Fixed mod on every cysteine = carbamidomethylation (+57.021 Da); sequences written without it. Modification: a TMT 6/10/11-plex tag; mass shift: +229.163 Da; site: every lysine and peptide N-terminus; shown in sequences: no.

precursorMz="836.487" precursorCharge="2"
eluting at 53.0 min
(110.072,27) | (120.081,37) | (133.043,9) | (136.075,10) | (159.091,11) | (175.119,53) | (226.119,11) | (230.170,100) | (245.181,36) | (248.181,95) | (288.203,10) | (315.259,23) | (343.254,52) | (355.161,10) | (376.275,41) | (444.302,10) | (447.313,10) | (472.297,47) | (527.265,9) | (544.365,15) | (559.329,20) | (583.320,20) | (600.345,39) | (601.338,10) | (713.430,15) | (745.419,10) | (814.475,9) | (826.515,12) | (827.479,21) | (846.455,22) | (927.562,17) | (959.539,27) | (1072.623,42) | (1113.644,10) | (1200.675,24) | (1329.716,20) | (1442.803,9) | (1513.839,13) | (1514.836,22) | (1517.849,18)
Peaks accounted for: 230.170 [tag ion]; 175.119 [y1]; 343.254 [b1]; 472.297 [b2]; 1072.623 [b7]; 600.345 [y6]; 959.539 [b6]; 1200.675 [y11]; 315.259 [a1]; 846.455 [b5]; 827.479 [precursor-H2O 2+]; 1329.716 [y12]; 559.329 [b3]; 583.320 [y6-NH3]; 927.562 [y9]; 713.430 [y7]; 826.515 [y8]; 226.119 [internal PAG]; 159.091 [imm W]; 1113.644 [y10]; 444.302 [a2]; 288.203 [y2]
Suggested sequence: LESWTLLPAGSLR - 99%
Modifications: only the fixed ones
Calculated monoisotopic mass: 1670.9558 Da
Neutral mass: 1670.959 Da
Stretches of unproven order: P8-S11

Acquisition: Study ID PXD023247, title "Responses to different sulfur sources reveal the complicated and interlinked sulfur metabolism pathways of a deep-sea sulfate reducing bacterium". The biological material was derived from Oceanidesulfovibrio marinus. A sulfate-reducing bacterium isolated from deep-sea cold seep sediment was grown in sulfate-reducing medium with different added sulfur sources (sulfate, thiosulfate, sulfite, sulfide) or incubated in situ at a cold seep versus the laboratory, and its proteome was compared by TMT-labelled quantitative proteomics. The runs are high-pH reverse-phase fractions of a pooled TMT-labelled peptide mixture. Sample conditions: run type: fraction series; strain: CS1; material: cells. The peptides result from digestion with trypsin. Precursors were fragmented using HCD; instrument: Q Exactive Plus.